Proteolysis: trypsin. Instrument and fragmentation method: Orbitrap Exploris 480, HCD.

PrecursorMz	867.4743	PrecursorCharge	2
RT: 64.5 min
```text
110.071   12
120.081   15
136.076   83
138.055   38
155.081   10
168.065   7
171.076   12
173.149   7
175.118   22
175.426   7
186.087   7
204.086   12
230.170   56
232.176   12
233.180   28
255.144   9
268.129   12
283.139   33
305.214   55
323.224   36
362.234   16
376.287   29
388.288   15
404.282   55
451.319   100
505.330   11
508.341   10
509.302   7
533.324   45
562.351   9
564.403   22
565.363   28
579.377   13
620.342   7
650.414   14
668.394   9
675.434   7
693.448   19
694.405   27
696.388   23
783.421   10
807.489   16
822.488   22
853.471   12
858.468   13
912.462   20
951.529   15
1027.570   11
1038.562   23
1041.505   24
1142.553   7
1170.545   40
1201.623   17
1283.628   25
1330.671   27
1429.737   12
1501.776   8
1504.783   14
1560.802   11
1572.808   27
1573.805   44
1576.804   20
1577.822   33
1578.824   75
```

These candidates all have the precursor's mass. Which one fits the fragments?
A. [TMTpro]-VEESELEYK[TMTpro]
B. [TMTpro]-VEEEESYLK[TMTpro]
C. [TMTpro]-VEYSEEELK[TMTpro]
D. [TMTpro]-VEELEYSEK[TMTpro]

The answer is C, [TMTpro]-VEYSEEELK[TMTpro]. b and y ions with a match: 6 for A, 8 for B, 16 for C and 6 for D.

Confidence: 0.99
Fragment ions: 136.076 = immonium Y, 305.214 = whole tag, 376.287 = a1, 404.282 = b1, 451.319 = y1, 505.330 = a2, 533.324 = b2, 564.403 = y2, 668.394 = a3, 675.434 = y3-H2O, 693.448 = y3, 696.388 = b3, 783.421 = b4, 822.488 = y4, 858.468 = precursor-H2O++, 912.462 = b5, 951.529 = y5, 1038.562 = y6, 1041.505 = b6, 1142.553 = a7, 1170.545 = b7, 1201.623 = y7, 1283.628 = b8, 1330.671 = y8